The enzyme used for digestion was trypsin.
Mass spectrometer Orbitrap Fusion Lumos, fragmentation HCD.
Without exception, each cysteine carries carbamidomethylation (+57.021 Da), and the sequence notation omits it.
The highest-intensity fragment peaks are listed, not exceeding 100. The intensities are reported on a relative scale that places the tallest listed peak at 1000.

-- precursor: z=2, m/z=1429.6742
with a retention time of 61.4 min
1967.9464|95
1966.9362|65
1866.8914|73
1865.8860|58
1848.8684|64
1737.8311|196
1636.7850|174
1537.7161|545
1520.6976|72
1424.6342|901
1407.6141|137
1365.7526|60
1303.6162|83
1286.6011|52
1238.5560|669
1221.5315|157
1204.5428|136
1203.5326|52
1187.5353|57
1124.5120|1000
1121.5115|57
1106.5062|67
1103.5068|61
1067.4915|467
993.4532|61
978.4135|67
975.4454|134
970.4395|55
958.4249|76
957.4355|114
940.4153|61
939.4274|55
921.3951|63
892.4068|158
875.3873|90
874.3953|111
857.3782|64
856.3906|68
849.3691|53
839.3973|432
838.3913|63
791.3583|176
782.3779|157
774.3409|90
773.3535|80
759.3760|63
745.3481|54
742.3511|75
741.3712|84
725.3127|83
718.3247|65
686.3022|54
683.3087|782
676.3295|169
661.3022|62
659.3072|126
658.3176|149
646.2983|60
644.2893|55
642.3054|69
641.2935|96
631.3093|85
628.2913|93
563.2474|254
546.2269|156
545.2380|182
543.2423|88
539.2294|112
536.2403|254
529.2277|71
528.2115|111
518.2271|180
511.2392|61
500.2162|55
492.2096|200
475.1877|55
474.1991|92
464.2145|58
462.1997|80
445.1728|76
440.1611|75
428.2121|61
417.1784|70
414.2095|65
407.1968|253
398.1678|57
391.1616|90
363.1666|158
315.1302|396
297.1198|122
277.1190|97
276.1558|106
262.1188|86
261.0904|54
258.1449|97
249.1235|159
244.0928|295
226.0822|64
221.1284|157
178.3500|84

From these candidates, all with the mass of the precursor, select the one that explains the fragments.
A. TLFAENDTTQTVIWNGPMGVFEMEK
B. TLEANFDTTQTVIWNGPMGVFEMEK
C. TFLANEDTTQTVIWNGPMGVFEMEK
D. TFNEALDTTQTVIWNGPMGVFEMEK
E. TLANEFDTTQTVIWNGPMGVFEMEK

Answer D: TFNEALDTTQTVIWNGPMGVFEMEK.

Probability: 99%
Annotated peaks: 276.1558 y2; 407.1968 y3; 536.2403 y4; 683.3087 y5; 782.3779 y6; 839.3973 y7; 970.4395 y8; 1067.4915 y9; 1124.5120 y10; 1238.5560 y11; 1424.6342 y12; 1537.7161 y13; 1636.7850 y14; 1737.8311 y15; 1865.8860 y16; 1966.9362 y17; 249.1235 b2; 363.1666 b3; 492.2096 b4; 563.2474 b5; 676.3295 b6; 791.3583 b7; 892.4068 b8; 993.4532 b9; 1121.5115 b10; 258.1449 y2-H2O; 518.2271 y4-H2O; 1106.5062 y10-H2O; 1221.5315 y11-NH3; 1407.6141 y12-NH3; 1520.6976 y13-NH3; 1848.8684 y16-NH3; 474.1991 b4-H2O; 475.1877 b4-NH3; 545.2380 b5-H2O; 658.3176 b6-H2O; 659.3072 b6-NH3; 773.3535 b7-H2O; 874.3953 b8-H2O; 875.3873 b8-NH3; 975.4454 b9-H2O; 1103.5068 b10-H2O; 1204.5428 b11-H2O; 1303.6162 b12-H2O; 221.1284 a2; 464.2145 a4; 226.0822 internal NE-H2O; 244.0928 internal NE; 261.0904 internal EM; 262.1188 internal FN; 277.1190 internal FE; 297.1198 internal NEA-H2O; 315.1302 internal NEA; 391.1616 internal FNE; 428.2121 internal NEAL; 462.1997 internal FNEA; 661.3022 internal PMGVFE; 1866.8914 y16+i; 1967.9464 y17+i